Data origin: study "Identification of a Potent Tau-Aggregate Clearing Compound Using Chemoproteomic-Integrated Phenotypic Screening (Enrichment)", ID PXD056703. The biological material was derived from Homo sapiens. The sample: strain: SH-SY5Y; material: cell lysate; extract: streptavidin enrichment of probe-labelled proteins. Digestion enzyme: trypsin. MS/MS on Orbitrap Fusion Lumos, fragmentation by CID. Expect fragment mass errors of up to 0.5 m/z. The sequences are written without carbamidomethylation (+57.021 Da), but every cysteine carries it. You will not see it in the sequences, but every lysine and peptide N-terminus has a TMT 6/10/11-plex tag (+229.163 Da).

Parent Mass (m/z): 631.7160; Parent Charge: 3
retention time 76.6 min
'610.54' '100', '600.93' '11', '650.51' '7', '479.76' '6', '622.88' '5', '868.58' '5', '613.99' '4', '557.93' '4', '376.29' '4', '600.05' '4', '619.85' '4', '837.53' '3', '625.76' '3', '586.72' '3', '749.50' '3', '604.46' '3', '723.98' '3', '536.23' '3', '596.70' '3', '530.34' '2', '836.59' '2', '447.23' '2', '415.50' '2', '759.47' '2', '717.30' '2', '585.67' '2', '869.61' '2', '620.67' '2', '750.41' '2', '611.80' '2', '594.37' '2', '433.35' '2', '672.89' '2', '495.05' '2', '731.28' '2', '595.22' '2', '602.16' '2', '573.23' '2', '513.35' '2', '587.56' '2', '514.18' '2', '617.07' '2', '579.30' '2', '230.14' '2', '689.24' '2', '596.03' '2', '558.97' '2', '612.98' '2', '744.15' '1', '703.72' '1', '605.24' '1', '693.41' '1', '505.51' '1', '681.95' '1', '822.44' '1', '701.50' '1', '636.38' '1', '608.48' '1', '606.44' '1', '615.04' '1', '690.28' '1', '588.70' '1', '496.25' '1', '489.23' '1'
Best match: LKEEIEVM[Oxidation]AK
ID confidence: firm, 99%
Competing matches: none close
Calculated monoisotopic mass: 1892.1261 Da
Mass error: +0.0 ppm
Matched intensity: 12%
Backbone bonds with an ion: 4 of 9
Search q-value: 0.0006
Protein: CAAX prenyl protease 1 homolog (ZMPSTE24, O75844)
Species: Homo sapiens
Precursor neutral mass: 1892.126 Da
What each peak is: 600.93 (b6++); 650.51 (b7++); 376.29 (y1); 723.98 (b8++); 447.23 (y2); 759.47 (b9++); 594.37 (y3)